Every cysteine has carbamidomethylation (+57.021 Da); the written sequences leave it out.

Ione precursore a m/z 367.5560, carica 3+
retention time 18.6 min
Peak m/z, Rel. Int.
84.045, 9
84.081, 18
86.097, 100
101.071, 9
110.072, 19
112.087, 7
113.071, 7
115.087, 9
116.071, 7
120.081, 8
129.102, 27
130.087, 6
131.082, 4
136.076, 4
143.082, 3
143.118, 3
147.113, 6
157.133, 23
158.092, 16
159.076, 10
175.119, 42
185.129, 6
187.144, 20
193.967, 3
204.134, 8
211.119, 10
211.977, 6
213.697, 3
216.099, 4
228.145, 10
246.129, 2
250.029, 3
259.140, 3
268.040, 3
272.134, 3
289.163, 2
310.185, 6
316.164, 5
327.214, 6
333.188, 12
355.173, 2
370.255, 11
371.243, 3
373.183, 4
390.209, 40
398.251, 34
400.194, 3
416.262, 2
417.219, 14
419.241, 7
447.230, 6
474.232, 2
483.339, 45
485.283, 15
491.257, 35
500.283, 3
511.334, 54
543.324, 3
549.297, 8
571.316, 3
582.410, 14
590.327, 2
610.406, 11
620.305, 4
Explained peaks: {"y1 +R": 175.12, "y3 +GT": 333.19, "y4 +G": 390.21, "y5 +T": 491.26, "y5(2+)": 246.13, "y6 +V": 590.33, "b2 +AR": 228.15, "b3 +V": 327.21, "b4 +A": 398.25, "b5 +L": 511.33, "b6 +V": 610.41, "y1-NH3": 158.09, "y2-NH3": 259.14, "y3-NH3": 316.16, "y4-NH3": 373.18, "y5-NH3": 474.23, "b2-NH3": 211.12, "b3-NH3": 310.19, "a4": 370.26, "a5": 483.34, "a6": 582.41, "internal-TG-CO": 131.08, "internal-AL-CO": 157.13, "internal-TG": 159.08, "internal-AL": 185.13, "internal-TGG": 216.10, "immonium L/I": 86.10, "immonium R-NH3": 112.09}
Best candidate: ARVALVTGGTR (0.99)
Molecular formula: C46H85N17O14
Share of listed intensity explained: 67%
Bonds covered: 8 of 10
Observed mass: 1099.646 Da
Order not shown by the fragments: A1-R2, G9-T10

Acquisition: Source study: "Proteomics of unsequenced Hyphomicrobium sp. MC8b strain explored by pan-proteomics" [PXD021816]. The sample is from Hyphomicrobium sp. MC8b. Protease for the digest: trypsin. The instrument in this experiment was Q Exactive HF.